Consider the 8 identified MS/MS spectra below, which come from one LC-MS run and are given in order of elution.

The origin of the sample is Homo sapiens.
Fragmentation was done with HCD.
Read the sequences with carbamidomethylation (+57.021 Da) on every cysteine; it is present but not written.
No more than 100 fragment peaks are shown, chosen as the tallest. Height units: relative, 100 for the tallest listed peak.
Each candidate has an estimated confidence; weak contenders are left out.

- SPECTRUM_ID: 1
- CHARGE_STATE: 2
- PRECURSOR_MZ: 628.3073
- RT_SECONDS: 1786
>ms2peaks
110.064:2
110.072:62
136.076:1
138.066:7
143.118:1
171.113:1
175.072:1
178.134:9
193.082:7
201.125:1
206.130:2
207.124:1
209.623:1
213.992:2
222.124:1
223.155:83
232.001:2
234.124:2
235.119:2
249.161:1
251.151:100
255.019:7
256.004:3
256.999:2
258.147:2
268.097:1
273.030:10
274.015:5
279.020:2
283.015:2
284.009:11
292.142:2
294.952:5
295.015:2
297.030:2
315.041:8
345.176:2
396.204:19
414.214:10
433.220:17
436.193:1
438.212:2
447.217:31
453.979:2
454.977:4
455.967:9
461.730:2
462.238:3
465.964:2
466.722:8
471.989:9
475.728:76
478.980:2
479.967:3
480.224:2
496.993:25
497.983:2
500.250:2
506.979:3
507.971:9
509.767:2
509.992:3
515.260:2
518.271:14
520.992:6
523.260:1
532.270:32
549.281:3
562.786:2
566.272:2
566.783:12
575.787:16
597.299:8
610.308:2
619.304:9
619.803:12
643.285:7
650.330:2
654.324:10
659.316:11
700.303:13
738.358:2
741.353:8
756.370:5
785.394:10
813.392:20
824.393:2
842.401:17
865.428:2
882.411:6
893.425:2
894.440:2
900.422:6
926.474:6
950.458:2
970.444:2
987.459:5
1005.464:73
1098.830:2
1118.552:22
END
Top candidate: HLYTSGPHGLSS [99%]
Interpreted peaks: 251.151 b2 | 223.155 a2 | 475.728 b9(2+) | 1005.464 y10 | 110.072 imm. H | 532.270 b10(2+) | 447.217 b8(2+) | 1118.552 y11 | 396.204 b3-18 | 842.401 y9 | 575.787 b11(2+) | 619.803 precursor-18(2+) isotope | 566.783 b11-18(2+) | 659.316 b6 | 654.324 y7 | 414.214 b3 | 619.304 precursor-18(2+) | 741.353 y8 | 597.299 y6 | 466.722 b9-18(2+) | 193.082 y2 | 987.459 y10-18 | 756.370 b7 | 438.212 b8-18(2+) | 345.176 y4-18 | 500.250 y5 | 893.425 b8 | 950.458 b9 | 865.428 a8 | 738.358 b7-18 | 824.393 y9-18 | 235.119 internal PH | 292.142 internal GPH | 515.260 b4 | 258.147 internal GLS | 523.260 b10-18(2+) | 207.124 internal PH-28 | 201.125 internal LS | 175.072 y2-18 | 143.118 internal GL-28 | 171.113 internal GL | 136.076 imm. Y

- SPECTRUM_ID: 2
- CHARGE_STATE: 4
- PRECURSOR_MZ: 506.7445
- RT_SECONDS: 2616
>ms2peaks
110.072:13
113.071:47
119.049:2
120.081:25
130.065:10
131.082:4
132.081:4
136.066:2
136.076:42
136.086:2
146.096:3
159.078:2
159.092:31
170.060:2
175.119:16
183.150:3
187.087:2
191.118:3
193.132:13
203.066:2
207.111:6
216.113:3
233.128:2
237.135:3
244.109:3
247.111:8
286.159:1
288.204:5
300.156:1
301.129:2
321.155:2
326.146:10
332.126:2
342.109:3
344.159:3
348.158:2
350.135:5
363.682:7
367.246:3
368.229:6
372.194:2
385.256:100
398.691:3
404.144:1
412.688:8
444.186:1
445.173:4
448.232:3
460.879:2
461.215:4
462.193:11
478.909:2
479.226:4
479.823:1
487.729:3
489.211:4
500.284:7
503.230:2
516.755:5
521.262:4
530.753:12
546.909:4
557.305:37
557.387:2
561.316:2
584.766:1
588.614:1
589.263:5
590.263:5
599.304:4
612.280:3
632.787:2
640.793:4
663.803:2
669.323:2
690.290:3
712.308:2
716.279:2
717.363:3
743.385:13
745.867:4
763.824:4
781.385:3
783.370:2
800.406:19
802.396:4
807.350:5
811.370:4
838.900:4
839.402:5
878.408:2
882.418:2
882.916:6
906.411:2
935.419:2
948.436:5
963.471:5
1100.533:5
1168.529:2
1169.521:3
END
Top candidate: (ac)-AFSDAGPHVHYGWGDPIR [90%]
Interpreted peaks: 385.256 y3 | 136.076 imm. Y | 557.305 y5 | 159.092 imm. W | 120.081 imm. F | 800.406 y7 | 175.119 y1 | 743.385 y6 | 110.072 imm. H | 193.132 y3(2+) | 363.682 y6-17(2+) | 500.284 y4 | 368.229 y3-17 | 963.471 y8 | 839.402 y15(2+) isotope | 1100.533 y9 | 807.350 b8-18 | 288.204 y2 | 350.135 internal FSD | 521.262 y14(3+) | 445.173 b4-18 | 745.867 y13(2+) | 838.900 y15(2+) | 367.246 y3-18 | 237.135 internal HV | 717.363 y12(2+) | 244.109 internal GW | 216.113 internal GW-28 | 781.385 y14(2+) | 882.418 y16(2+) | 372.194 y6(2+) | 332.126 internal FSD-18 | 301.129 internal HY | 233.128 a2 | 906.411 b9-18 | 203.066 internal SD | 348.158 b3 | 588.614 y16(3+)

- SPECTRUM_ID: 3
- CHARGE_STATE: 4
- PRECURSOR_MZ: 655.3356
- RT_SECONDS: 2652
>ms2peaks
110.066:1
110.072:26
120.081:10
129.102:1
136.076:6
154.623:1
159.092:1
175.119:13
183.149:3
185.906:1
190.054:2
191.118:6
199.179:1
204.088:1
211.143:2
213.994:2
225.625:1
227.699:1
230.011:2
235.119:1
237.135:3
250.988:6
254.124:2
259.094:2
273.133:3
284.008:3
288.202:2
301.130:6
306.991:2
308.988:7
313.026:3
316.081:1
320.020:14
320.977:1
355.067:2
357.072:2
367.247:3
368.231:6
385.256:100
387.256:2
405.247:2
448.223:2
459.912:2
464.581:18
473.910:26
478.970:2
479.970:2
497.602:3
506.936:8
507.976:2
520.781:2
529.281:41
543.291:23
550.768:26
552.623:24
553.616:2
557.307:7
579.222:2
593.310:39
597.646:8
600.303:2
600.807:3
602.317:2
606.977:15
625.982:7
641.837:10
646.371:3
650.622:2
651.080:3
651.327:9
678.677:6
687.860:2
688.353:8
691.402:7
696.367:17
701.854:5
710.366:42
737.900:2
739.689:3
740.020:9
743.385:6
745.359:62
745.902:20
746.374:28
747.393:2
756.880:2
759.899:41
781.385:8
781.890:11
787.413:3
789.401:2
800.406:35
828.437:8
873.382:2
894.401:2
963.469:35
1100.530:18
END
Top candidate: (carb)-VAGRPLAFSDAGPHVHYGWGDPIR [90%]
Interpreted peaks: 385.256 y3 | 745.359 b21(3+) | 710.366 b14(2+) | 529.281 b10(2+) | 759.899 b15(2+) | 593.310 b12(2+) | 800.406 y7 | 963.469 y8 | 110.072 imm. H | 550.768 y9(2+) | 473.910 b14(3+) | 552.623 b16(3+) | 1100.530 y9 | 606.977 b17(3+) | 175.119 y1 | 781.890 y14(2+) isotope | 120.081 imm. F | 641.837 b13(2+) | 651.327 precursor-17(4+) isotope | 506.936 b15(3+) | 781.385 y14(2+) | 828.437 b16(2+) | 625.982 b18(3+) | 557.307 y5 | 691.402 b7-17 | 743.385 y6 | 368.231 y3-17 | 301.130 internal HY | 136.076 imm. Y | 701.854 b14-17(2+) | 651.080 precursor-17(4+) | 273.133 internal HY-28 | 237.135 internal HV | 367.247 y3-18 | 600.807 y10(2+) isotope | 183.149 internal PL-28 | 288.202 y2 | 600.303 y10(2+) | 211.143 internal PL | 235.119 internal PH | 159.092 imm. W

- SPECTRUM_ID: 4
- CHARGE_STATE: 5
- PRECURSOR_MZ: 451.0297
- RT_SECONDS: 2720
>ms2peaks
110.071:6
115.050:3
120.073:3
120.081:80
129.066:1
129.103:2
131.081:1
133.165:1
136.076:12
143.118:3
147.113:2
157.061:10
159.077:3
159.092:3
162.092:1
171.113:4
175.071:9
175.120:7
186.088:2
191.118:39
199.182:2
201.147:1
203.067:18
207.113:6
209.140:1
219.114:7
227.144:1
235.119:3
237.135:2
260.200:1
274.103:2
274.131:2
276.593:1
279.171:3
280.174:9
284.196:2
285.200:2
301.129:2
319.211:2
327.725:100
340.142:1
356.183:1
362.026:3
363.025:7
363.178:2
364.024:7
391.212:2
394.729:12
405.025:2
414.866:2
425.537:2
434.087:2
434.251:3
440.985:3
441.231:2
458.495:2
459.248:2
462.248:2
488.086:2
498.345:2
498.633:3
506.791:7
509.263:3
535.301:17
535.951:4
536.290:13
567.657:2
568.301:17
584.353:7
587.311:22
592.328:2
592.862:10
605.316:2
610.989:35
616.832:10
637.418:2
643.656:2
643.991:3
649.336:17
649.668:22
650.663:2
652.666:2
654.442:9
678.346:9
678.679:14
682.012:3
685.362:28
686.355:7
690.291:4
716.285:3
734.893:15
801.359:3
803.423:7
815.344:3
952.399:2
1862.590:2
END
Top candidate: AFSDAGPHVHYGWGDPIRLR [99%]
Interpreted peaks: 327.725 y5(2+) | 120.081 imm. F | 191.118 a2 | 610.989 y16(3+) | 685.362 y11(2+) | 587.311 y15(3+) | 649.668 y17(3+) isotope | 203.067 internal SD | 535.301 y9(2+) | 568.301 y14(3+) | 649.336 y17(3+) | 734.893 y12(2+) | 678.679 y18(3+) isotope | 136.076 imm. Y | 616.832 y10(2+) | 654.442 y5 | 175.071 internal SD-28 | 678.346 y18(3+) | 175.120 y1 | 506.791 y8(2+) | 803.423 y13(2+) | 219.114 b2 | 110.071 imm. H | 535.951 y13(3+) | 159.092 imm. W | 235.119 internal PH | 363.178 internal AGPH | 301.129 internal HY | 319.211 y5-17(2+) | 637.418 y5-17 | 237.135 internal HV | 274.103 internal SDA | 391.212 internal GPHV | 209.140 internal HV-28 | 129.066 internal AG

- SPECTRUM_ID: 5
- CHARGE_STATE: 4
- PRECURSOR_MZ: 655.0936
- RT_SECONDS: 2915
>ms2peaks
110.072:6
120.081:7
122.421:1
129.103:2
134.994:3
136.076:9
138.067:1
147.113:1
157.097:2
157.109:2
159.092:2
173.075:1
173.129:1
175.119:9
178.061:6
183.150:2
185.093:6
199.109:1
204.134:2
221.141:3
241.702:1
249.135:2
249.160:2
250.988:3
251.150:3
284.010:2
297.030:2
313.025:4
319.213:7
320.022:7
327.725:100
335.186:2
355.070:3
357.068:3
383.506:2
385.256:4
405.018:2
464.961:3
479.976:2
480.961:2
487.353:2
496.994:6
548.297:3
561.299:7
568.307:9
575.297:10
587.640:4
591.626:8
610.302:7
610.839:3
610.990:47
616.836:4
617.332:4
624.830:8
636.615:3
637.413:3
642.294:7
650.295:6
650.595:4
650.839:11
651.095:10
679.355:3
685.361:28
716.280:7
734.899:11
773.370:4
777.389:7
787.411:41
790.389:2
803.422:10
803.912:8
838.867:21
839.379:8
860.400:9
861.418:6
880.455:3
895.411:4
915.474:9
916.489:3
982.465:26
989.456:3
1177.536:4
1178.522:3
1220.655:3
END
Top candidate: RPLAFSDAGPHVHYGWGDPIRLR [90%]
Interpreted peaks: 327.725 y5(2+) | 610.990 y16(3+) | 787.411 b7 | 685.361 y11(2+) | 982.465 b18(2+) | 650.839 precursor-17(4+) | 734.899 y12(2+) | 575.297 b11(2+) | 803.422 y13(2+) | 651.095 precursor-17(4+) isotope | 136.076 imm. Y | 175.119 y1 | 915.474 b9 | 568.307 y14(3+) | 624.830 b12(2+) | 120.081 imm. F | 319.213 y5-17(2+) | 777.389 b21(3+) | 110.072 imm. H | 617.332 y10(2+) isotope | 616.836 y10(2+) | 650.595 precursor-18(4+) | 637.413 y5-17 | 880.455 y15(2+) | 157.109 y1-18 | 159.092 imm. W

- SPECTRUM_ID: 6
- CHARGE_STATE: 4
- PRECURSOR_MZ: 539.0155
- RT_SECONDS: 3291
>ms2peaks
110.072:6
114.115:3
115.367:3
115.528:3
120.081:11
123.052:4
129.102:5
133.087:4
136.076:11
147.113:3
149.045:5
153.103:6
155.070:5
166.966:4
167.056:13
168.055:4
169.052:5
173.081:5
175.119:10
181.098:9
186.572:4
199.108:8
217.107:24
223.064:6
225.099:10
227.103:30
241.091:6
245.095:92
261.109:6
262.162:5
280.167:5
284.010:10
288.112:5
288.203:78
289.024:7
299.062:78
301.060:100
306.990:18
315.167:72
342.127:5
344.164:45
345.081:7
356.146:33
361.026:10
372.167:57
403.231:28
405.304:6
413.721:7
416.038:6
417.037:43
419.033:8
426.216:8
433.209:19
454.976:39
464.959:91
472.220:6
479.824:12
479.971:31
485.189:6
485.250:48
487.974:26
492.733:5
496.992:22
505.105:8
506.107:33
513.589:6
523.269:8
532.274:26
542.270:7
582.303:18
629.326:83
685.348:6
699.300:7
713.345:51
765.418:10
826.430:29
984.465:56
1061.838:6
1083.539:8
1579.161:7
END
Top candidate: SHFLPMLPM(ox)VPEEPEDLR [99%]
Interpreted peaks: 629.326 y5 | 288.203 y2 | 315.167 y5(2+) | 372.167 b3 | 984.465 y8 | 713.345 b6 | 485.250 b4 | 344.164 internal PM(ox)V | 356.146 internal PEE | 826.430 b7 | 403.231 y3 | 532.274 y4 | 582.303 b5 | 120.081 imm. F | 175.119 y1 | 225.099 b2 | 1083.539 y9 | 542.270 y9(2+) | 699.300 internal PM(ox)VPEE | 413.721 b7(2+) | 110.072 imm. H | 485.189 internal EEPE | 685.348 a6 | 492.733 y8(2+)

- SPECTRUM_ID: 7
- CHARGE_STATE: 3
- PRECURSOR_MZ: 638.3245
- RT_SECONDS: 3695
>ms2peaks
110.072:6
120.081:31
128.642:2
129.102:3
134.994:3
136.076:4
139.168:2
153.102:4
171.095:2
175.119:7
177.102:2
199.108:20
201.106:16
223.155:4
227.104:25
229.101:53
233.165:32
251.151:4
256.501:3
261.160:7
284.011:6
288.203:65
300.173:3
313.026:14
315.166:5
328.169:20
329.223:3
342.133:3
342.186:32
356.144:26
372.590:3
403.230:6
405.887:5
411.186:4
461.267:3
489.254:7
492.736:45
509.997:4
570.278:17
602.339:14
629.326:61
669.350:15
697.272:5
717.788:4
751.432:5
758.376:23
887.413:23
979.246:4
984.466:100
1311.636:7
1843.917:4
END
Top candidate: FLPMLPMVPEEPEDLR [99%]
Interpreted peaks: 984.466 y8 | 288.203 y2 | 629.326 y5 | 229.101 internal PM | 492.736 y8(2+) | 342.186 internal LPM | 233.165 a2 | 120.081 imm. F | 356.144 internal PEE | 227.104 internal PE | 758.376 y6 | 887.413 y7 | 199.108 internal PE-28 | 328.169 internal PMV | 570.278 internal PMLPM | 201.106 internal PM-28 | 669.350 internal PMLPMV | 602.339 b5 | 175.119 y1 | 489.254 b4 | 1311.636 y11 | 261.160 b2 | 403.230 y3 | 697.272 internal PEEPED | 315.166 y5(2+) | 342.133 internal PED

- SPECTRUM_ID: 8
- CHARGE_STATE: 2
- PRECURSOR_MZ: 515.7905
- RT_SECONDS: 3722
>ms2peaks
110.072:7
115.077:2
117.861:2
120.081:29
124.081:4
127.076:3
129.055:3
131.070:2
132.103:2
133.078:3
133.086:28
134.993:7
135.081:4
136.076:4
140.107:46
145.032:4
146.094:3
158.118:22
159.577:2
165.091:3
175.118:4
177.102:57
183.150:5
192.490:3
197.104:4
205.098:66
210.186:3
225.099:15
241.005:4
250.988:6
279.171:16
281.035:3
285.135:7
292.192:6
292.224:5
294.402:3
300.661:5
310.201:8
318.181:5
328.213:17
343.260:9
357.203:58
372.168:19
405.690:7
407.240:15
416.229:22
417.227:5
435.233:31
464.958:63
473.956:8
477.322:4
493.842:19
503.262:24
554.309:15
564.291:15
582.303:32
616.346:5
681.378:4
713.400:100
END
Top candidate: GFLPLSHFL [99%]
Interpreted peaks: 713.400 y6 | 205.098 b2 | 357.203 y6(2+) | 177.102 a2 | 582.303 internal PLSHF | 435.233 internal PLSH | 120.081 imm. F | 503.262 y4 | 416.229 y3 | 372.168 internal SHF | 279.171 y2 | 225.099 internal SH | 285.135 internal HF | 110.072 imm. H | 616.346 y5 | 318.181 b3 | 197.104 internal SH-28 | 132.103 y1